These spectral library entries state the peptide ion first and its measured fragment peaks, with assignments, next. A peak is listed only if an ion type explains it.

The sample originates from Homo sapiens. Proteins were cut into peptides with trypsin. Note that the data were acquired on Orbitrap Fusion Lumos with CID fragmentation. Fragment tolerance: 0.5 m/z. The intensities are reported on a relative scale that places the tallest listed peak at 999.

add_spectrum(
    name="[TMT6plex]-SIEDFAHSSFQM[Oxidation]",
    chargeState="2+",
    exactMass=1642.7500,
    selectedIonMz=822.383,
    ms2={
    276.2: (67, "y(2)-H2O"),
    294.1: (55, "y(2)"),
    317.2: (39, "b(1)"),
    441.2: (63, "y(3)"),
    528.3: (53, "y(4)"),
    559.4: (84, "b(3)"),
    615.3: (84, "y(5)"),
    667.0: (518, "b(10)-H2O(2+)"),
    674.4: (364, "b(4)"),
    675.8: (202, "b(10)(2+)"),
    730.9: (112, "b(11)-H2O(2+)"),
    739.9: (999, "b(11)(2+)"),
    752.3: (175, "y(6)"),
    813.6: (415, "precursor-H2O(2+)"),
    864.5: (59, "a(6)"),
    892.5: (324, "b(6)"),
    970.5: (144, "y(8)"),
    1001.6: (51, "a(7)"),
    1029.6: (341, "b(7)"),
    1116.6: (133, "b(8)"),
    1185.6: (52, "b(9)-H2O"),
    1203.6: (46, "b(9)"),
    1327.6: (50, "y(11)"),
    1332.6: (104, "b(10)-H2O"),
    1333.6: (46, "b(10)-H2O 13C"),
    1350.6: (114, "b(10)")
}
)
Certainty: 0.99

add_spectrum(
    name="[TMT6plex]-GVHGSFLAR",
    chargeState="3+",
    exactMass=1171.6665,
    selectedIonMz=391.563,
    ms2={
    175.1: (23, "y(1)"),
    246.1: (31, "y(2)"),
    262.2: (337, "b(3)(2+)"),
    287.2: (15, "b(1)"),
    290.7: (153, "b(4)(2+)"),
    334.2: (162, "b(5)(2+)"),
    358.3: (82, "a(2)"),
    359.3: (98, "y(3)"),
    385.6: (999, "precursor-H2O(3+)"),
    386.3: (240, "b(2)"),
    387.1: (14, "b(2) 13C"),
    407.8: (49, "b(6)(2+)"),
    464.3: (46, "b(7)(2+)"),
    499.9: (39, "b(8)(2+)"),
    506.4: (139, "y(4)"),
    523.3: (60, "b(3)"),
    593.4: (111, "y(5)"),
    594.3: (11, "y(5) 13C"),
    632.4: (33, "y(6)-H2O"),
    650.4: (310, "y(6)"),
    651.4: (32, "y(6) 13C")
}
)
Certainty: 0.99

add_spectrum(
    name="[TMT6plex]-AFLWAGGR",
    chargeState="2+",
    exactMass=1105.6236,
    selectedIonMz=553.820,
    ms2={
    158.1: (53, "y(1)-NH3"),
    175.1: (83, "y(1)"),
    215.2: (71, "y(2)-NH3"),
    272.1: (260, "y(3)-NH3"),
    289.3: (64, "y(3)"),
    301.2: (402, "b(1)"),
    343.2: (174, "y(4)-NH3"),
    360.2: (164, "y(4)"),
    420.3: (117, "a(2)"),
    448.3: (547, "b(2)"),
    529.3: (86, "y(5)-NH3"),
    533.4: (127, "a(3)"),
    544.9: (999, "precursor-H2O(2+)"),
    546.3: (326, "y(5)"),
    561.4: (568, "b(3)"),
    562.4: (38, "b(3) 13C"),
    659.4: (413, "y(6)"),
    660.4: (31, "y(6) 13C"),
    719.5: (134, "a(4)"),
    747.5: (825, "b(4)"),
    748.4: (34, "b(4) 13C"),
    806.5: (879, "y(7)"),
    807.4: (45, "y(7) 13C"),
    818.5: (954, "b(5)"),
    819.4: (34, "b(5) 13C"),
    875.5: (393, "b(6)"),
    904.5: (30, "a(7)"),
    932.6: (459, "b(7)"),
    933.6: (26, "b(7) 13C")
}
)
Certainty: 0.99